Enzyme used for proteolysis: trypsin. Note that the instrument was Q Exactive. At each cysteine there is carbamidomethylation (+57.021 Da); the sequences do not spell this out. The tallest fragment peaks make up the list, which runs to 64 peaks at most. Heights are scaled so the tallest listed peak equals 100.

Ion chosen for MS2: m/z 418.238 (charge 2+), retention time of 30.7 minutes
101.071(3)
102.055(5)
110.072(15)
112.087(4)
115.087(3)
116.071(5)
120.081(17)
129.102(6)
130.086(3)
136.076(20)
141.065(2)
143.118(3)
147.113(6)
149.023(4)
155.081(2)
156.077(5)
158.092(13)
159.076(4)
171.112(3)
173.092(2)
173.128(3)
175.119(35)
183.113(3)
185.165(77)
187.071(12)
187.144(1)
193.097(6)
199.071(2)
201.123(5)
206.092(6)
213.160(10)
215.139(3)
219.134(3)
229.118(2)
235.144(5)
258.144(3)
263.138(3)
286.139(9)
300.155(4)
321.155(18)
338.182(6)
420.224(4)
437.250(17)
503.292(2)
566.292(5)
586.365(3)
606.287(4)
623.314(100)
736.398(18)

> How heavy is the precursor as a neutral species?
Applying (m/z − 1.00728) × 2 yields 834.461 Da.

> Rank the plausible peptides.
VIGEVYR (prob. 99%)

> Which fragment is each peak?
175.12 y1
338.18 y2
437.25 y3
566.29 y4
623.31 y5
736.40 y6
213.16 b2
158.09 y1-NH3
321.16 y2-NH3
420.22 y3-NH3
606.29 y5-NH3
185.17 a2
143.12 internal IG-CO
159.08 internal GE-CO
171.11 internal IG
187.07 internal GE
201.12 internal EV-CO
229.12 internal EV
235.14 internal VY-CO
263.14 internal VY
286.14 internal GEV
300.16 internal IGE
102.06 imm E
112.09 imm R-NH3
136.08 imm Y

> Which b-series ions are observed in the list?
b2.

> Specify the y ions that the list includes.
y1, y2, y3, y4, y5 and y6.

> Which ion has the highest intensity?
Peak at m/z 623.314, assigned y5: the last 5 residues (GEVYR), charge 1+.

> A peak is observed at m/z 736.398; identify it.
m/z 736.398 is labelled y6, which refers to the last 6 residues (IGEVYR), charge 1+.